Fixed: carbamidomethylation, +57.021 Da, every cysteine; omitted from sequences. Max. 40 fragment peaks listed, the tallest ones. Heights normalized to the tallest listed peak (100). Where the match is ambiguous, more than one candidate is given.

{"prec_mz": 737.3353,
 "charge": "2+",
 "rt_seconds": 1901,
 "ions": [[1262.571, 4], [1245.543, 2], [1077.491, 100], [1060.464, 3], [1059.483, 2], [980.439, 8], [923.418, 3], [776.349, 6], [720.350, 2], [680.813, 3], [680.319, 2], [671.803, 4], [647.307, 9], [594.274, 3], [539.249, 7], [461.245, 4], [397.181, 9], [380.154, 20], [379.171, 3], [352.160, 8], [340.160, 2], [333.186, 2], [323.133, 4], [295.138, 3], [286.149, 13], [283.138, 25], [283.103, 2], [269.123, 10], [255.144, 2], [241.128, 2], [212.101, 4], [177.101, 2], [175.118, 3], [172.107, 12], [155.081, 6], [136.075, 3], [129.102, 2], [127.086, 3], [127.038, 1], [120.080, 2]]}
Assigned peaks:
y1	175.118
y3	333.186
y4	461.245
y6	647.307
y7	776.349
y8	923.418
y9	980.439
y10	1077.491
y10^2	539.249
y12	1262.571
y13^2	680.319
b3	212.101
b4	269.123
b5	397.181
y10-H2O	1059.483
y10-NH3	1060.464
y11-H2O^2	594.274
y12-NH3	1245.543
y13-NH3^2	671.803
b5-H2O	379.171
b5-NH3	380.154
a4	241.128
int(GP-CO)	127.086
int(GP)	155.081
int(PGQ)	283.138
int(GPGQ)	340.160
Imm-F	120.080
Candidate: GGPGQPGFEGEQGTR
Probability correct: 0.99
Mods: none | Theoretical neutral mass: 1472.6644 Da | Error: -5.7 ppm | Bonds covered: 11 of 14 | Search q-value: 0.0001 | Source protein: Collagen alpha-3(VI) chain (Col6a3, E9PWQ3) | Species: Mus musculus | Observed mass: 1472.656 Da | Stretches of unproven order: G10-E11, G13-T14

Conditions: Sample origin: Mus musculus. The study examines how pancreatic cancer-induced cachexia changes the active kinome of skeletal muscle. Mice received orthotopic pancreatic cancer cells or a sham surgery. Quadriceps muscle was collected when tumour-bearing mice showed cachexia and was profiled by kinase inhibitor bead enrichment and LC-MS/MS. The sample: strain: C57BL/6J; material: quadriceps muscle; extract: multiplexed kinase inhibitor bead enrichment. Cleavage enzyme: trypsin. Spectra were acquired by HCD fragmentation; the instrument was Q Exactive HF.